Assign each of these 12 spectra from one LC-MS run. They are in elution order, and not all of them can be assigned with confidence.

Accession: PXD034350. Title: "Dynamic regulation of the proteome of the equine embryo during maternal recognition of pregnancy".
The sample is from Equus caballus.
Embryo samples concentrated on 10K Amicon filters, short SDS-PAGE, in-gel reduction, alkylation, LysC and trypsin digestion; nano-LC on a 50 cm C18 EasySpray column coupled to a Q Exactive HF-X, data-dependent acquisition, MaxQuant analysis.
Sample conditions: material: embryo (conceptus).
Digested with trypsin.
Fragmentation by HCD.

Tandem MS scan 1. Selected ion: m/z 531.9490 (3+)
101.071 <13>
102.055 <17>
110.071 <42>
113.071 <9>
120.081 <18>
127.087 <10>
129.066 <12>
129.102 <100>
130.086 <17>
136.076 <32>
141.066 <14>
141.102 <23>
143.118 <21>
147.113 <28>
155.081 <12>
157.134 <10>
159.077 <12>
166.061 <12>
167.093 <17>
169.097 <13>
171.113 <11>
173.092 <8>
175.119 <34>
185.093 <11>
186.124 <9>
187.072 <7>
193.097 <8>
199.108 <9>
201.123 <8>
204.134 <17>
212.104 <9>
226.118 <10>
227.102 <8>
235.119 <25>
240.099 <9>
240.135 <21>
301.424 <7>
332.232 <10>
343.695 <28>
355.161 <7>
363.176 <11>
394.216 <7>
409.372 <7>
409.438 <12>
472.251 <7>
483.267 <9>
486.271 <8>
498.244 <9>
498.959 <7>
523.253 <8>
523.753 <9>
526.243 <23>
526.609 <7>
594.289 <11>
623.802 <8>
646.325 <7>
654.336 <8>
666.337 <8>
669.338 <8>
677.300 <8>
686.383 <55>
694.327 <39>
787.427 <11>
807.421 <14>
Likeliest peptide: PHQYPALTPEQK(cam)K
Chance of being right: 55%
Alternative assignments: PHQYPALTPE(cam)QKK 20%
Observed mass: 1592.825 Da
Labelled peaks (first sequence): 101.071 Imm-Q | 102.055 Imm-E | 110.071 Imm-H | 129.102 y(1)-18 | 130.086 y(1)-17 | 136.076 Imm-Y | 147.113 y(1) | 235.119 b(2) | 332.232 y(2) | 343.695 y(5)^2 | 355.161 internal PEQ | 363.176 b(3) | 394.216 y(6)^2 | 486.271 y(8)^2 | 498.244 a(4) | 526.243 b(4) | 666.337 a(6) | 677.300 b(6)-17 | 686.383 y(5) | 694.327 b(6) | 787.427 y(6) | 807.421 b(7)

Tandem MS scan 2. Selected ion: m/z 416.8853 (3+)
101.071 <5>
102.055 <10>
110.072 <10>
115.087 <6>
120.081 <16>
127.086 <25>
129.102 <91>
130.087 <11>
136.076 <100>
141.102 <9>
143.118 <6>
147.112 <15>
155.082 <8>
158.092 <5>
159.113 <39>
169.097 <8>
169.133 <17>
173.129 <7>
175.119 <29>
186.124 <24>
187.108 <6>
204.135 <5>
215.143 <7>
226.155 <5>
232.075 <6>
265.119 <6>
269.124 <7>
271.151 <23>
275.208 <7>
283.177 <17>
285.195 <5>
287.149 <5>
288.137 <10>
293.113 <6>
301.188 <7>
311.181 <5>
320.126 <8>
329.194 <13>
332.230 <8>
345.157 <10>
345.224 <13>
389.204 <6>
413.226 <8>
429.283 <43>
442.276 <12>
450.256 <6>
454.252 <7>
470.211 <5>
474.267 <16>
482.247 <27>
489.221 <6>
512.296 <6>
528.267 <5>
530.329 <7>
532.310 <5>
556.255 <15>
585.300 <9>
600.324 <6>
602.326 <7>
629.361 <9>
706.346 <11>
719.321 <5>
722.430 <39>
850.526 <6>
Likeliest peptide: (carb)-IMGPNYTPGKK
Chance of being right: 85%
Molecular formula: C55H89N15O16S | Observed mass: 1247.634 Da | Order not shown by the fragments: I1-M2, P4-N5
Labelled peaks: 129.102 a(1) | 130.087 y(1)-17 | 136.076 Imm-Y | 147.112 y(1) | 215.143 y(4)^2 | 269.124 internal GPN | 275.208 y(2) | 283.177 internal PGK | 288.137 b(2) | 332.230 y(3) | 345.157 b(3) | 429.283 y(4) | 530.329 y(5) | 556.255 b(5) | 719.321 b(6)

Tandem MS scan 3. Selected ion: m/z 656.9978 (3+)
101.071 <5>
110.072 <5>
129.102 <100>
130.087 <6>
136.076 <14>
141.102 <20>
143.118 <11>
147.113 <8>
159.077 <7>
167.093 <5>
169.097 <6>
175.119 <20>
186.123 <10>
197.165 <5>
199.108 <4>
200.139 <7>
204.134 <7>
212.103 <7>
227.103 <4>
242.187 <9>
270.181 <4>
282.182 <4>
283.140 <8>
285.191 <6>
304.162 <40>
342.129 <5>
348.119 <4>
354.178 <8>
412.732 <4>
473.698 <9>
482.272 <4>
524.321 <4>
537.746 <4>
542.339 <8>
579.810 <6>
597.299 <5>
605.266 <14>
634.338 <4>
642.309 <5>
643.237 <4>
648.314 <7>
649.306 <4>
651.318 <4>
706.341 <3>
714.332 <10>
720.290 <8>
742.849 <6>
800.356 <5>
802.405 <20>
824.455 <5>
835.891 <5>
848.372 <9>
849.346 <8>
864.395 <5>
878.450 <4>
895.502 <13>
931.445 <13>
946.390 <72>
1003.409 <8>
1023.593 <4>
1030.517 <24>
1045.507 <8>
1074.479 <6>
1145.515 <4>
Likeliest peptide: KIKD(cam)PNAAKPEDWDER
Chance of being right: 65%
Observed mass: 1967.972 Da
Labelled peaks: 175.119 y(1) | 242.187 b(2) | 283.140 internal PNA | 304.162 y(2) | 342.129 internal PED | 354.178 internal PNAA | 412.732 b(7)^2 | 473.698 y(7)^2 | 482.272 internal PNAAK | 524.321 b(4)-18 | 537.746 y(8)^2 | 542.339 b(4) | 605.266 y(4) | 643.237 internal PEDWD | 651.318 precursor-17^3 | 714.332 y(12)^2 | 720.290 y(5) | 800.356 y(13)^2 | 824.455 b(7) | 849.346 y(6) | 864.395 y(14)^2 | 895.502 b(8) | 946.390 y(7) | 1023.593 b(9) | 1074.479 y(8) | 1145.515 y(9)

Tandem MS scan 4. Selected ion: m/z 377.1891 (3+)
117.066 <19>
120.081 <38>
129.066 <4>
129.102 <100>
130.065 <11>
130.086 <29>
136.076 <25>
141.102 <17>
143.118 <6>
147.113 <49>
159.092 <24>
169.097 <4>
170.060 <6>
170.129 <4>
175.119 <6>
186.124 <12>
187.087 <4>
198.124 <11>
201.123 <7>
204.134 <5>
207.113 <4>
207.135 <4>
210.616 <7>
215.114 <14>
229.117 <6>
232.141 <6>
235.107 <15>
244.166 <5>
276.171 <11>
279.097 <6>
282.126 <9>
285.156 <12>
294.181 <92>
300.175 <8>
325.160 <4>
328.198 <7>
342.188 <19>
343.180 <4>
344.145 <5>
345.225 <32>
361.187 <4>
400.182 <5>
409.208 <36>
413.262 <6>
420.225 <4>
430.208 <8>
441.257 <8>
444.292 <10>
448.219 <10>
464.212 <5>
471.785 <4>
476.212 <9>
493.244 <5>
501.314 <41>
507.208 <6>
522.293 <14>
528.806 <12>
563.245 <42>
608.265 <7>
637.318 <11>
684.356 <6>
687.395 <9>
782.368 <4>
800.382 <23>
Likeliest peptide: (cam)-SGKYDLDFK
Chance of being right: 65%
Alternative assignments: SGK(cam)YDLDFK 10%
Observed mass: 1128.545 Da
Labelled peaks (first sequence): 117.066 a(1) | 120.081 Imm-F | 129.102 y(1)-18 | 130.086 y(1)-17 | 136.076 Imm-Y | 147.113 y(1) | 276.171 y(2)-18 | 294.181 y(2) | 344.145 internal DLD | 409.208 y(3) | 464.212 internal GKYD | 476.212 b(4)-17 | 493.244 b(4) | 507.208 internal YDLD | 522.293 y(4) | 608.265 b(5) | 637.318 y(5) | 782.368 y(6)-18 | 800.382 y(6)

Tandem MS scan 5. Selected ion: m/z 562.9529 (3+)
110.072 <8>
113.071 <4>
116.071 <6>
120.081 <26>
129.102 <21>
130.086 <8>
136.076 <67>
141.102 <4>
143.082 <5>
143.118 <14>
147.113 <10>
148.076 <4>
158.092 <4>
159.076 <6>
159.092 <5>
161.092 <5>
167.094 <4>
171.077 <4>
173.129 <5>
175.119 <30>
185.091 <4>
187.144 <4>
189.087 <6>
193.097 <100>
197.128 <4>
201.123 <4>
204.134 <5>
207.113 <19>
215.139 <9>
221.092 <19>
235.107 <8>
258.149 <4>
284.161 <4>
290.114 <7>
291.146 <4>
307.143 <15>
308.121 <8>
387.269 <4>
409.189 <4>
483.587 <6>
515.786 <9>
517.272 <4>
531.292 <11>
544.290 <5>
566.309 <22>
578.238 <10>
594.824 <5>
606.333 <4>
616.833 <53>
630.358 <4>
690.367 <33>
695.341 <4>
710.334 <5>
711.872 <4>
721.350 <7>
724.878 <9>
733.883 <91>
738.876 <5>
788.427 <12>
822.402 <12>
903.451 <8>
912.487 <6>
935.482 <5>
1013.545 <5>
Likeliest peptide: GYSFTTTAE(cam)REIVR
Chance of being right: 35%
Alternative assignments: GYSFTTTAERE(cam)IVR 35%
Observed mass: 1685.837 Da
Labelled peaks (first sequence): 120.081 Imm-F | 136.076 Imm-Y | 158.092 y(1)-17 | 175.119 y(1) | 193.097 a(2) | 207.113 internal SF-28 | 221.092 b(2) | 235.107 internal SF | 290.114 b(3)-18 | 308.121 b(3) | 387.269 y(3) | 515.786 y(8)^2 | 566.309 y(9)^2 | 616.833 y(10)^2 | 690.367 y(11)^2 | 724.878 y(12)-18^2 | 733.883 y(12)^2 | 912.487 y(7)-17 | 1013.545 y(8)-17

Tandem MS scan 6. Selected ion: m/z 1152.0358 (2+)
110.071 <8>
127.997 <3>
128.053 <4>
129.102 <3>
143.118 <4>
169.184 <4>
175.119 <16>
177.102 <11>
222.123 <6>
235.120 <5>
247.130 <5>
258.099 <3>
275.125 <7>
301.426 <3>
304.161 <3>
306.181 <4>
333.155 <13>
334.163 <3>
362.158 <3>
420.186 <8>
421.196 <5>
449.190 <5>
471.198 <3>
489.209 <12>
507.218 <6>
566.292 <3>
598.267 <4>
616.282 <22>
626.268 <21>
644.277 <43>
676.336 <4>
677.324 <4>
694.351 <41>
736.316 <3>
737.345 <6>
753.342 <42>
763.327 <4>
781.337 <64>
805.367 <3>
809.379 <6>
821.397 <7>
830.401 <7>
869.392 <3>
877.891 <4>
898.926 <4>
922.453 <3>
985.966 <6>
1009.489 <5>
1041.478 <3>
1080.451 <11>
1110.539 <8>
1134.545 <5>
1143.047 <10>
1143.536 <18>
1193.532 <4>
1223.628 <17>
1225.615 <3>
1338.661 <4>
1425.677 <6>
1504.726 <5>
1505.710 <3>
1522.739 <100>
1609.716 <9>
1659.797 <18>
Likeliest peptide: (cam)-FQSSHHPSDITSLDQYVER
Chance of being right: 75%
Observed mass: 2302.057 Da
Labelled peaks: 110.071 Imm-H | 175.119 y(1) | 177.102 a(1) | 235.120 internal HP | 247.130 internal HH-28 | 275.125 internal HH | 304.161 y(2) | 333.155 b(2) | 362.158 internal SHH | 420.186 b(3) | 449.190 internal SSHH | 489.209 b(4)-18 | 507.218 b(4) | 566.292 y(4) | 616.282 a(5) | 626.268 b(5)-18 | 644.277 b(5) | 676.336 y(5)-18 | 677.324 y(5)-17 | 694.351 y(5) | 753.342 a(6) | 763.327 b(6)-18 | 781.337 b(6) | 805.367 b(14)^2 | 809.379 y(6) | 821.397 y(14)-18^2 | 830.401 y(14)^2 | 869.392 b(15)^2 | 898.926 y(15)^2 | 922.453 y(7) | 985.966 y(17)^2 | 1009.489 y(8) | 1041.478 y(18)-17^2 | 1080.451 b(9) | 1110.539 y(9) | 1143.536 precursor-17^2 | 1193.532 b(10) | 1223.628 y(10) | 1338.661 y(11) | 1425.677 y(12) | 1504.726 y(13)-18 | 1505.710 y(13)-17 | 1522.739 y(13) | 1609.716 b(14) | 1659.797 y(14)

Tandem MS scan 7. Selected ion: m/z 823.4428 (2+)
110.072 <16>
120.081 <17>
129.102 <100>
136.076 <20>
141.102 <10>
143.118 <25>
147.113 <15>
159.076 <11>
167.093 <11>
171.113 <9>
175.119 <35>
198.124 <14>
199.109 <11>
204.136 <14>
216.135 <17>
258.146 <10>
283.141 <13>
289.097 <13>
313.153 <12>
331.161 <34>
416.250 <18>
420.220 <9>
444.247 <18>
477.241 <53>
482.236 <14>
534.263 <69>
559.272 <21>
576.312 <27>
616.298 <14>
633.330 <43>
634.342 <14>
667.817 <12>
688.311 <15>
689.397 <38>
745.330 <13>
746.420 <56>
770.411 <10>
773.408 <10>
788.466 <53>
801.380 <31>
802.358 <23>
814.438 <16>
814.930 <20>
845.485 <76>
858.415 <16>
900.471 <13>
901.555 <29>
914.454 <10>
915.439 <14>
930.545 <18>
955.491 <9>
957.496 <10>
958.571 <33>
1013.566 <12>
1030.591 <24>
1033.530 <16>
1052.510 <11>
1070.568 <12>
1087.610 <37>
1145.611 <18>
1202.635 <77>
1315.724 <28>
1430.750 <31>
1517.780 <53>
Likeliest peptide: KSDIDE(cam)IVLVGGSTR
Chance of being right: 35%
Alternative assignments: KSDID(cam)EIVLVGGSTR 25%
Observed mass: 1644.871 Da
Labelled peaks (first sequence): 175.119 y(1) | 198.124 b(2)-18 | 199.109 b(2)-17 | 216.135 b(2) | 313.153 b(3)-18 | 331.161 b(3) | 416.250 a(4) | 420.220 y(4) | 444.247 b(4) | 477.241 y(5) | 559.272 b(5) | 576.312 y(6) | 633.330 b(12)-18^2 | 689.397 y(7) | 745.330 b(6) | 788.466 y(8) | 814.438 precursor-18^2 | 814.930 precursor-17^2 | 858.415 b(7) | 901.555 y(9) | 957.496 b(8) | 1070.568 b(9) | 1087.610 y(10) | 1202.635 y(11) | 1315.724 y(12) | 1430.750 y(13) | 1517.780 y(14)

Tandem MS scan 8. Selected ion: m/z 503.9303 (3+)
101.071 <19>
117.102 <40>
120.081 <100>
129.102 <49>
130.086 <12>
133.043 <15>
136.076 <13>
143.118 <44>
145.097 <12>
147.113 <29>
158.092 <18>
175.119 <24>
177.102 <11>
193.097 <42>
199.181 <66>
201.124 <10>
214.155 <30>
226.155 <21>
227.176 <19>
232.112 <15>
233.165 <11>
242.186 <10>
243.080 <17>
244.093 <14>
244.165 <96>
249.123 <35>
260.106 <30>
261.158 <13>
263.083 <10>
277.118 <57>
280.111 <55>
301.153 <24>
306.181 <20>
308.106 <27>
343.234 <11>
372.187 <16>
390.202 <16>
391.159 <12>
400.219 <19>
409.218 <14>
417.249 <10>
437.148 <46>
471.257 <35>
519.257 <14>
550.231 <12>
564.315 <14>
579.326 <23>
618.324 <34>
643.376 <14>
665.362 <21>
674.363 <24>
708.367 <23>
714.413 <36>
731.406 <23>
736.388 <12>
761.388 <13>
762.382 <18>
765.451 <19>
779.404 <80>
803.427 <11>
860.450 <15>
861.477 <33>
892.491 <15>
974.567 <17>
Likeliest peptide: VC(cam)FELFAD(cam)KVPK
Chance of being right: 55%
Alternative assignments: VC(cam)FELFADK(cam)VPK 20%
Observed mass: 1508.769 Da
Labelled peaks (first sequence): 120.081 Imm-F | 129.102 y(1)-18 | 130.086 y(1)-17 | 133.043 Imm-C(cam) | 147.113 y(1) | 226.155 y(2)-18 | 232.112 a(2) | 244.165 y(2) | 260.106 b(2) | 343.234 y(3) | 372.187 internal AD(cam)K | 390.202 internal FEL | 391.159 internal FAD(cam) | 400.219 internal D(cam)KV | 437.148 internal C(cam)FE | 471.257 internal AD(cam)KV | 519.257 internal FAD(cam)K | 550.231 internal C(cam)FEL | 643.376 y(5) | 714.413 y(6) | 861.477 y(7) | 974.567 y(8)

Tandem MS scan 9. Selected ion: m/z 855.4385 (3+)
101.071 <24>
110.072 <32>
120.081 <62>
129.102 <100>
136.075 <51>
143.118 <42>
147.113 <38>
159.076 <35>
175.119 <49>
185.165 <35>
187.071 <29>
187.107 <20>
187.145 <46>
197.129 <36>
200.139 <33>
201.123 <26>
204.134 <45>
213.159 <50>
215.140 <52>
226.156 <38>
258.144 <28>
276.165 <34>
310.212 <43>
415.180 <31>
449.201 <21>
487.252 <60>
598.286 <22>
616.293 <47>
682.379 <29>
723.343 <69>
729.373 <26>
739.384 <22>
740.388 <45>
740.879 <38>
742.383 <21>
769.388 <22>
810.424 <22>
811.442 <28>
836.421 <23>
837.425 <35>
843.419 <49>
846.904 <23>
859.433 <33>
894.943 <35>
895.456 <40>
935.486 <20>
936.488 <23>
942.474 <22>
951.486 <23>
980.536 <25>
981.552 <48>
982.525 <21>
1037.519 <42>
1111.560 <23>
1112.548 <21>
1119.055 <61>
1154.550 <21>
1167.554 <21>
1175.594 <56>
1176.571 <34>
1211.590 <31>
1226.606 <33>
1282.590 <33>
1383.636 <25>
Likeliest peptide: ADIDISGPKVDINAPDVNIEGPDAK via the M+1 peak
Chance of being right: 90%
Molecular formula: C110H179N29O41 | Observed mass: 2563.294 Da (M+1 peak) | Order not shown by the fragments: A1-D2, I3-D4, I5-D11, I12-A14, P15-D16, G21-A24
Labelled peaks: 129.102 y(1)-18 | 147.113 y(1) | 159.076 a(2) | 187.071 b(2) | 200.139 y(2)-18 | 201.123 y(2)-17 | 415.180 b(4) | 487.252 y(5) | 598.286 y(6)-18 | 616.293 y(6) | 729.373 y(7) | 843.419 y(8) | 942.474 y(9) | 1111.560 b(11) | 1154.550 y(11)

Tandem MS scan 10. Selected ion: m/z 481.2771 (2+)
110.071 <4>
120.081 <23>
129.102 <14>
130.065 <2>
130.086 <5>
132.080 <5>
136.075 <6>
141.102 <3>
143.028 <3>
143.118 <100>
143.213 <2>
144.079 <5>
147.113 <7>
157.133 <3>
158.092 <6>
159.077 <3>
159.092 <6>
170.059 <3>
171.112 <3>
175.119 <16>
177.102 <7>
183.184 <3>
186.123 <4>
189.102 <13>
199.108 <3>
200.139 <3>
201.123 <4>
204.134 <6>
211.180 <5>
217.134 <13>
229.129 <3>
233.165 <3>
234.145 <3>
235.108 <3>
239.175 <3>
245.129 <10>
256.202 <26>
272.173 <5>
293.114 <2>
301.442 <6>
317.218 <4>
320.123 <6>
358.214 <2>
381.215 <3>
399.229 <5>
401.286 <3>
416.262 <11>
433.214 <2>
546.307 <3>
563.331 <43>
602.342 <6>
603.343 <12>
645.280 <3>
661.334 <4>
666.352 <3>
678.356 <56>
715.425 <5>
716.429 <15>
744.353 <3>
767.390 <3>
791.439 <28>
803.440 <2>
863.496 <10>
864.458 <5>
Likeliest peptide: (cam)-LIDFGLAR
Chance of being right: 30%
Alternative assignments: (cam)-IIDFGLAR 30%; (cam)-ILDFGLAR 30%
Observed mass: 960.540 Da
Labelled peaks (first sequence): 120.081 Imm-F | 143.118 a(1) | 158.092 y(1)-17 | 171.112 b(1) | 175.119 y(1) | 229.129 y(2)-17 | 256.202 a(2) | 320.123 internal DFG | 381.215 b(3)-18 | 399.229 b(3) | 416.262 y(4) | 546.307 y(5)-17 | 563.331 y(5) | 661.334 y(6)-17 | 678.356 y(6) | 791.439 y(7)

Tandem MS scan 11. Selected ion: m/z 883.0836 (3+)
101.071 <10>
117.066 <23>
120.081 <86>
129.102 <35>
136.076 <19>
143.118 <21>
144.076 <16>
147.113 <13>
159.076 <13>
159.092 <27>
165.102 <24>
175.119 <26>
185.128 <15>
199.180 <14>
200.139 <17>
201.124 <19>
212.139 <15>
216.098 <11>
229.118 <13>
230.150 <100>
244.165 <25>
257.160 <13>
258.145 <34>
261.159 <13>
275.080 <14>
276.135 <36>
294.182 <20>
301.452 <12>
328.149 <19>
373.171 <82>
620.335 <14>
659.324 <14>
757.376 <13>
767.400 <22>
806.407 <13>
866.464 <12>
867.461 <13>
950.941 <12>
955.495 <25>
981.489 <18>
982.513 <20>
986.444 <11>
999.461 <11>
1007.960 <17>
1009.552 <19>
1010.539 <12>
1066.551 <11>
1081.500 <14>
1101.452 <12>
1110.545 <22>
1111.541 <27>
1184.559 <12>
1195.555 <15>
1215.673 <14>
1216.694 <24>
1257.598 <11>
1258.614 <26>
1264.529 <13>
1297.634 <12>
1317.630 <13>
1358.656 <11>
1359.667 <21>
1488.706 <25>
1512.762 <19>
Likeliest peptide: (cam)-SLDLFNC(cam)EVTNLNDYRENVFK
Chance of being right: 55%
Alternative assignments: SLD(cam)LFNC(cam)EVTNLNDYRENVFK 5%
Observed mass: 2646.229 Da
Labelled peaks (first sequence): 117.066 a(1) | 120.081 Imm-F | 129.102 y(1)-18 | 136.076 Imm-Y | 147.113 y(1) | 230.150 a(2) | 258.145 b(2) | 294.182 y(2) | 373.171 b(3) | 806.407 y(13)^2 | 950.941 y(15)^2 | 955.495 y(7) | 999.461 y(16)-17^2 | 1007.960 y(16)^2 | 1081.500 y(17)^2 | 1184.559 y(9) | 1195.555 y(19)^2 | 1297.634 y(10) | 1512.762 y(12)

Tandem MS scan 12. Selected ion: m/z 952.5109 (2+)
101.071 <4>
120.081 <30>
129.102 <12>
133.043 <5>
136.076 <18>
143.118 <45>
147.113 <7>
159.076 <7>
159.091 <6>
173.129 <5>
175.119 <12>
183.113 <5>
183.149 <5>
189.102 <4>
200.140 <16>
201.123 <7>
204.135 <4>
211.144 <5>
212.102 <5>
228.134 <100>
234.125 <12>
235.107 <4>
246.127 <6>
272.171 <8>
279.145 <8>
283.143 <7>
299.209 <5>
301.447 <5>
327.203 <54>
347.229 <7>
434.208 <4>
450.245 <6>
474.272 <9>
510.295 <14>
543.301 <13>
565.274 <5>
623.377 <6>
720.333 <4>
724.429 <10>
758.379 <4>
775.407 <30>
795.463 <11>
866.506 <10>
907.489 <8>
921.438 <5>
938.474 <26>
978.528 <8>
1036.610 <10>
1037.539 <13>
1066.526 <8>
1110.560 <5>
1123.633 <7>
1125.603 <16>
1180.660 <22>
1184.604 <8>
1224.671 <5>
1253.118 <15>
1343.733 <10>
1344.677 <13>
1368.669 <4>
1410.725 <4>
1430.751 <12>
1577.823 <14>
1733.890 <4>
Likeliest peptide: (cam)-IGVFSYGSGLAATLYSLK
Chance of being right: 70%
Observed mass: 1903.007 Da
Labelled peaks: 120.081 Imm-F | 129.102 y(1)-18 | 136.076 Imm-Y | 143.118 a(1) | 147.113 y(1) | 173.129 internal SL-28 | 183.113 internal SL-18 | 200.140 a(2) | 201.123 internal SL | 228.134 b(2) | 235.107 internal FS | 299.209 a(3) | 327.203 b(3) | 347.229 y(3) | 474.272 b(4) | 510.295 y(4) | 623.377 y(5) | 724.429 y(6) | 795.463 y(7) | 866.506 y(8) | 1036.610 y(10) | 1123.633 y(11) | 1180.660 y(12) | 1343.733 y(13) | 1430.751 y(14) | 1577.823 y(15)